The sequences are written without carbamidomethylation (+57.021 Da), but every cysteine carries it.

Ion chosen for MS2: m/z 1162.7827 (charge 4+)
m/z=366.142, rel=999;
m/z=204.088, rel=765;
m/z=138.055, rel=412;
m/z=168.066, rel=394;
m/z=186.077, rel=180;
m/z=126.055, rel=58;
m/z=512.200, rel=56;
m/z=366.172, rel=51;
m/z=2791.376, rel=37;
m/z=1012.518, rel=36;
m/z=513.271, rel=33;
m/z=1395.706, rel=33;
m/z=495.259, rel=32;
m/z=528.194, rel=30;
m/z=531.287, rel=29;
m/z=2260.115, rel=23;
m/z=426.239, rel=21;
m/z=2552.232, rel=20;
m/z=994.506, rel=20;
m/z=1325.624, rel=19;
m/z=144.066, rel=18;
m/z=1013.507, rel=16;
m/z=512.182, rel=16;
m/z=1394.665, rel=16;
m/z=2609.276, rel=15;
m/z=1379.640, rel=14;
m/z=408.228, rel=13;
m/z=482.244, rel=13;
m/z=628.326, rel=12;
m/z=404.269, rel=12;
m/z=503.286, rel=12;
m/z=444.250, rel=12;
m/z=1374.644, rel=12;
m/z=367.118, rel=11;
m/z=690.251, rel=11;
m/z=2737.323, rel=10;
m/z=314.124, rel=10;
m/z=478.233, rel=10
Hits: none found
Measured neutral mass: 4647.102 Da

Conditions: The sample was taken from Schistosoma haematobium. The enzyme used for digestion was trypsin. Source instrument: TripleTOF 5600.